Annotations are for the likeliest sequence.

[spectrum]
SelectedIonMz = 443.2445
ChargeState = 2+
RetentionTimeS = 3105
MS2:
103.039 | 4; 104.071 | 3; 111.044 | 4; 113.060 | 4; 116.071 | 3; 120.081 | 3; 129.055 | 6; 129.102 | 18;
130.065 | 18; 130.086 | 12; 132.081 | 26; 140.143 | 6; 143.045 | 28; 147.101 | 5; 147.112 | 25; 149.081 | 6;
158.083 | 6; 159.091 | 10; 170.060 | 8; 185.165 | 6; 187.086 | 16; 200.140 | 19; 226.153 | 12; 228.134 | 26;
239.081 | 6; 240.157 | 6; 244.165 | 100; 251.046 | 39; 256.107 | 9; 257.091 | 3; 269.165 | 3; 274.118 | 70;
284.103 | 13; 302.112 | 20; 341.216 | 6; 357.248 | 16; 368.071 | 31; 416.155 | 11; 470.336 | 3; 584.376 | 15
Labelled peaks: y1-H2O at 129.102, y1-NH3 at 130.086, y1 at 147.112, immonium W at 159.091, NI-CO internal at 200.140, y2-H2O at 226.153, NI internal at 228.134, y2 at 244.165, a2 at 274.118, b2-H2O at 284.103, b2 at 302.112, NIL internal at 341.216, y3 at 357.248, b3 at 416.155, y4 at 470.336, y5 at 584.376
Proposed peptide: DWNILPK
Estimated confidence: 98%
Also possible: none
Mods: none | Chemical formula: C42H64N10O11 | Matched intensity: 60% | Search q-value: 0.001 | Protein: Coiled-coil domain-containing protein 15 (CCDC15, Q0P6D6) | Residues: 550-556 | Organism: Homo sapiens | Observed mass: 884.474 Da

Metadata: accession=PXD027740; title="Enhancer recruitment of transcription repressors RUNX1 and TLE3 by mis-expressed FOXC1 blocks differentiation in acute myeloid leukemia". The sample analysed here came from Homo sapiens. Recorded for this sample: clinical group: acute myeloid leukemia; treatment: FOXC1 antibody pull-down; extract: RIME immunoprecipitate. Protease for the digest: trypsin. The instrument was Q Exactive, and the fragmentation method was HCD.